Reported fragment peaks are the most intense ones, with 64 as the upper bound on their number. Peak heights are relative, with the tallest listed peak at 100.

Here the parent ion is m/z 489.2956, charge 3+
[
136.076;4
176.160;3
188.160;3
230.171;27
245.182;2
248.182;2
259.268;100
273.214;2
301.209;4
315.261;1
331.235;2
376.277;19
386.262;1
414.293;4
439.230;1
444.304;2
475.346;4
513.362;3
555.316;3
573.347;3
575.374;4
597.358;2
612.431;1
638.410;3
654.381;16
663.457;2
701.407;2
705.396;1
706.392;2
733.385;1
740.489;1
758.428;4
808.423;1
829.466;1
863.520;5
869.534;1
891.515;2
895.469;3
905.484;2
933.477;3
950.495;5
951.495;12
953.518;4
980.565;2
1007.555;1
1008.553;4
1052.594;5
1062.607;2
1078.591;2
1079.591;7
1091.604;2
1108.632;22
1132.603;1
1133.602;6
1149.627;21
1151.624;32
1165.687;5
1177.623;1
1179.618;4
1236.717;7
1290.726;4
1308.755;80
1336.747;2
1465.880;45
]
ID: (tmt)-AIVVQEAQK(tmt) plus a sodium ion in place of a proton (+21.982 Da), site not determined [tentative]
Annotation: 230.171: cleaved tag; 273.214: a(1); 301.209: b(1); 376.277: y(1); 414.293: b(2); 513.362: b(3); 575.374: y(3); 612.431: b(4); 740.489: b(5); 863.520: a(6); 891.515: b(6); 953.518: y(6); 1052.594: y(7); 1165.687: y(8); 1465.880: precursor

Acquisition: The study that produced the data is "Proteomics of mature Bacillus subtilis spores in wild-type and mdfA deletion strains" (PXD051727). The material is from Bacillus subtilis PY79. The sample: strain: PY79; material: mature spores; extract: high pH reversed-phase peptide fraction; fraction: 4. The proteins had been digested by trypsin. The instrument in this experiment was Orbitrap Fusion.